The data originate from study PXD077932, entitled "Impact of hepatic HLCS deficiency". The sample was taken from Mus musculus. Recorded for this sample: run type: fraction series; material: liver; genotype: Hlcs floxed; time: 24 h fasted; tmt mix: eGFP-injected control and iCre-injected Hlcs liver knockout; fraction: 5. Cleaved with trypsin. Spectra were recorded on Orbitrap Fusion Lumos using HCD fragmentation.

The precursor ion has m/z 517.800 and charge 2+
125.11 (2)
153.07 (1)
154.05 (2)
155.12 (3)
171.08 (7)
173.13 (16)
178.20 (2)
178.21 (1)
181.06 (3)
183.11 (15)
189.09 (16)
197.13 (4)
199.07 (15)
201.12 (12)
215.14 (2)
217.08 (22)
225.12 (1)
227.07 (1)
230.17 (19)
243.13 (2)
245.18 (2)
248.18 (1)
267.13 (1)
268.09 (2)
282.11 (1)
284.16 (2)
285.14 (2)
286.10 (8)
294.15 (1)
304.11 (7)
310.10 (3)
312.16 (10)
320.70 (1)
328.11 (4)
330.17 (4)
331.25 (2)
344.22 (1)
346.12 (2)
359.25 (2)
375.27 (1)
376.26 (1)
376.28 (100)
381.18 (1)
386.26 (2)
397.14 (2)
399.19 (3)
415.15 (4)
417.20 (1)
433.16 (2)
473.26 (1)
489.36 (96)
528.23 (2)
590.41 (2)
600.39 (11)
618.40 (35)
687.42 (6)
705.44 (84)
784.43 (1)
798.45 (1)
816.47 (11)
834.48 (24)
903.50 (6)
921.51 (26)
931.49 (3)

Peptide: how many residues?
The peptide is 7 residues long.

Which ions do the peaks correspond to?
- y1 +K[TMT6plex], 376.28
- y2 +L, 489.36
- y3 +E, 618.40
- y4 +S, 705.44
- y5 +E, 834.48
- y6 +S, 921.51
- b2 +LS, 201.12
- b3 +E, 330.17
- b4 +S, 417.20
- y1-NH3, 359.25
- y3-H2O, 600.39
- y4-H2O, 687.42
- y4-H2O^2+, 344.22
- y5-H2O, 816.47
- y6-H2O, 903.50
- b2-H2O, 183.11
- b3-H2O, 312.16
- b4-H2O, 399.19
- b5-H2O, 528.23
- a2, 173.13
- int(SE-CO), 189.09
- int(SE-H2O), 199.07
- int(EL-CO), 215.14
- int(SE), 217.08
- int(EL-H2O), 225.12
- int(EL), 243.13
- int(SES-H2O), 286.10
- int(SES), 304.11
- int(ESE-H2O), 328.11
- int(ESE), 346.12
- int(SESE), 433.16
- intact tag, 230.17

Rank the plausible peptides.
LSESELK[TMT6plex]
Confidence in the match: secure

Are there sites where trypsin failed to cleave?
Missed sites: 0.

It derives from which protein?
Tropomodulin-3 (Tmod3, Q9JHJ0), residues 24 to 30.

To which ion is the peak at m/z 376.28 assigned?
For m/z 376.28, the assignment is y1: the last residue (K), charge 1+.